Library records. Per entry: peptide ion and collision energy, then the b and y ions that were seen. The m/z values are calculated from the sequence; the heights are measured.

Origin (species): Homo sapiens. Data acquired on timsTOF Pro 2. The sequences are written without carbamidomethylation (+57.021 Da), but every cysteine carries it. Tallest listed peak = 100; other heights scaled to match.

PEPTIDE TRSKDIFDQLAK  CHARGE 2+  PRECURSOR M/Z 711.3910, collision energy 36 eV
258.156	64% (b2)
331.234	35% (y3)
459.293	26% (y4)
574.320	36% (y5)
588.310	58% (b5)
701.394	38% (b6)
721.388	54% (y6)
834.472	30% (y7)
848.462	100% (b7)
949.499	35% (y8)
963.489	73% (b8)
1077.594	27% (y9)
1091.548	35% (b9)
1204.632	22% (b10)
1275.669	29% (b11)

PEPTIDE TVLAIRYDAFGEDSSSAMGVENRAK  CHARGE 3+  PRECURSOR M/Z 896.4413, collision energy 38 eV
452.737	33% (y8 2+)
488.294	67% (y4)
617.337	31% (y5)
618.804	38% (y12 2+)
654.430	58% (b6)
676.317	71% (y13 2+)
773.426	38% (y7)
904.467	49% (y8)
1003.557	12% (b9)
1062.536	66% (y10)
1100.515	100% (b21 2+)
1149.568	47% (y11)
1244.100	30% (y23 2+)
1351.627	33% (y13)

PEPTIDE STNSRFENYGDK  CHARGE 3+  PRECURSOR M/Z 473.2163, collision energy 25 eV
319.161	24% (y3)
482.225	21% (y4)
514.743	23% (y8 2+)
558.259	27% (y9 2+)
596.267	20% (y5)
615.281	100% (y10 2+)
665.805	55% (y11 2+)
822.374	17% (b7)
936.417	16% (b8)